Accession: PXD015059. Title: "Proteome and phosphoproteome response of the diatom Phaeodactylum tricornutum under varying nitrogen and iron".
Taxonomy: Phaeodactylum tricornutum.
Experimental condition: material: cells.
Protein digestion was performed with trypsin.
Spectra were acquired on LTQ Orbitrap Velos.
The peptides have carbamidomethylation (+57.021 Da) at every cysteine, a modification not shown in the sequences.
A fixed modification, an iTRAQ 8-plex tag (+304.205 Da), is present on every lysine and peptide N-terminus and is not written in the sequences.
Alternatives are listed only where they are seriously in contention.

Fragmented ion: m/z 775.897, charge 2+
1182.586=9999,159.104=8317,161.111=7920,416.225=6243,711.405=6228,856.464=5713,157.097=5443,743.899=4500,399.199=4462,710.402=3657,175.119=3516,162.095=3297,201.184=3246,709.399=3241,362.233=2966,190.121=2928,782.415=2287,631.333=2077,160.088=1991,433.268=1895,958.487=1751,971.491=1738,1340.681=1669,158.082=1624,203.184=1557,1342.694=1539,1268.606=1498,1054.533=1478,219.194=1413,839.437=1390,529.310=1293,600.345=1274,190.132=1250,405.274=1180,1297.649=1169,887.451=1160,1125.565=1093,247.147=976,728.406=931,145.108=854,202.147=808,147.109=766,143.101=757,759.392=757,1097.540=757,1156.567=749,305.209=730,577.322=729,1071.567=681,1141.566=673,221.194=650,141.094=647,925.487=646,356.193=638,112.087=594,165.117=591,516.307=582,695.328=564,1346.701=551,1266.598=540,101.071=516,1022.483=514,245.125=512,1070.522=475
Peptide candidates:
1. GAM[+15.9949]DQQALPGSR (confident, 99%)
Modifications: oxidation on M3; Theoretical neutral mass: 1549.7825 Da; Bond coverage: 9 of 11; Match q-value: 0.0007; From protein: Protein YIPF (PHATRDRAFT_44631, B7FUR2); Organism: Phaeodactylum tricornutum
Fragment annotation:
416.225 y(4)
856.464 y(8)
743.899 precursor-CH4SO++
399.199 y(4)-NH3
710.402 y(7)-H2O
175.119 y(1)
362.233 b(1)
631.333 b(4)-CH4SO
433.268 b(2)
958.487 b(7)-CH4SO
971.491 y(9)
1054.533 y(10)-CH4SO
839.437 y(8)-NH3
529.310 y(5)
600.345 y(6)
405.274 a(2)
887.451 b(6)-CH4SO
1125.565 y(11)-CH4SO
728.406 y(7)
759.392 b(5)-CH4SO
1071.567 b(8)-CH4SO
356.193 y(7)-NH3++
112.087 Imm-R-NH3
516.307 b(3)-CH4SO
695.328 b(4)
101.071 Imm-Q
1022.483 b(7)
245.125 y(2)-NH3